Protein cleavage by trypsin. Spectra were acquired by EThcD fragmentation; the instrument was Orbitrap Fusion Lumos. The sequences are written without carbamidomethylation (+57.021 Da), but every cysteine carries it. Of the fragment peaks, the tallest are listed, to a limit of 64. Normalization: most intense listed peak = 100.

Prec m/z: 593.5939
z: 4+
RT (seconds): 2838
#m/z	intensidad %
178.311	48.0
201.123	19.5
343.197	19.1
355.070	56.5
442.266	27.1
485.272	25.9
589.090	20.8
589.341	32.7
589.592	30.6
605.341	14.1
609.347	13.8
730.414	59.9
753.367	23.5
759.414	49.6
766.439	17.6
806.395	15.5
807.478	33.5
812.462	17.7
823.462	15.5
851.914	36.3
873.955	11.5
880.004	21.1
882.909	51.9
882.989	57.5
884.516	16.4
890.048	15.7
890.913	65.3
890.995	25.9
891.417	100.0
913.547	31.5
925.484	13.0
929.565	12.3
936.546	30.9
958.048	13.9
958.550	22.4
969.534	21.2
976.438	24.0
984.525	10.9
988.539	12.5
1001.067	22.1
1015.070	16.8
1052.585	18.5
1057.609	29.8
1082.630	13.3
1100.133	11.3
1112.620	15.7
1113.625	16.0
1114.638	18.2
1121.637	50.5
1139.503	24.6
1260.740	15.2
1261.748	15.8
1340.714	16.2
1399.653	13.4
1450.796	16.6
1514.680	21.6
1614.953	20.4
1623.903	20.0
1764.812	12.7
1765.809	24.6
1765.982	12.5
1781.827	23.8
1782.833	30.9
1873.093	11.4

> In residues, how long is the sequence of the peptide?
A total of 22 residues.

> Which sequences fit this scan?
1) QVVNFGPGPAKLPHSVLLEIQK - 0.99

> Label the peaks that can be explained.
{"589.090": "parent-H2O 4+", "589.341": "parent-NH3 4+", "589.592": "parent-NH3 4+ isotope", "605.341": "c5", "730.414": "c14 2+", "759.414": "c7", "807.478": "z15 2+", "823.462": "c16 2+", "880.004": "c17 2+", "884.516": "z17 2+", "913.547": "z8", "929.565": "y8", "936.546": "c18 2+", "958.048": "z18 2+", "958.550": "z18 2+ isotope", "984.525": "c10", "1001.067": "c19 2+", "1015.070": "z19 2+", "1057.609": "c20 2+", "1112.620": "c11", "1113.625": "y21-NH3 2+", "1121.637": "c21 2+", "1260.740": "z11", "1261.748": "z11+H", "1614.953": "z15+H"}

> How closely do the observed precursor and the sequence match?
m/z (calc) = 593.5929; error = +1.7 ppm.